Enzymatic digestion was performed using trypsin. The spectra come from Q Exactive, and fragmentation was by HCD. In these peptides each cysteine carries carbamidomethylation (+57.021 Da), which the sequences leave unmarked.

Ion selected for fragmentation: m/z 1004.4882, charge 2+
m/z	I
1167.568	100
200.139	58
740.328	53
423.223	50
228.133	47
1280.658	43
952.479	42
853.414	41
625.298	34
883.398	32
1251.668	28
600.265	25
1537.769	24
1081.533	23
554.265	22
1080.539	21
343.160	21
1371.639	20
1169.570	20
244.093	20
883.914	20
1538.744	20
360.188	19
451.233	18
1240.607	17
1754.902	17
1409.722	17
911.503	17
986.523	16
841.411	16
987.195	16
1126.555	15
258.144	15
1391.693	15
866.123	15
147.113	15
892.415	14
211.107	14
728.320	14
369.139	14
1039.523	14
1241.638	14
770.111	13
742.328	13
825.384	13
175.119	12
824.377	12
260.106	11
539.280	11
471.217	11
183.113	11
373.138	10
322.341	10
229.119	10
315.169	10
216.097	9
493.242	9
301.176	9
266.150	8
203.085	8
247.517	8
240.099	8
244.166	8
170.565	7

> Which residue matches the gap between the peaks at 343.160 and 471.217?
For a gap of 128.057, the match is glutamine (Q), with residue mass 128.059.

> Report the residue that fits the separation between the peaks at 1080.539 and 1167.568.
Peak-to-peak difference 87.029; matches serine (S), residue mass 87.032.

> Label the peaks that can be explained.
* 147.113 = y1
* 200.139 = a2
* 203.085 = internal AM
* 211.107 = b2-NH3
* 216.097 = internal SQ
* 228.133 = b2
* 229.119 = internal LD
* 244.093 = internal DQ
* 258.144 = y2-H2O
* 315.169 = a3
* 343.160 = b3
* 373.138 = internal DQE
* 423.223 = y3
* 471.217 = b4
* 554.265 = y4
* 600.265 = b5
* 625.298 = y5
* 728.320 = b6
* 740.328 = y6
* 824.377 = b7-NH3
* 825.384 = b7-NH3 M+1
* 841.411 = b7
* 853.414 = y7
* 952.479 = y8
* 1080.539 = y9
* 1081.533 = y9 M+1
* 1167.568 = y10
* 1280.658 = y11
* 1391.693 = y12-NH3
* 1537.769 = y13

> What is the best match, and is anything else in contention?
NLDQEQLSQVLDAMFEK, very high

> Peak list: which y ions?
y1, y3, y4, y5, y6, y7, y8, y9, y10, y11 and y13.

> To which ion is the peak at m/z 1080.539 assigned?
The peak at m/z 1080.539 comes from y9, that is, the last 9 residues (QVLDAMFEK), charge 1+.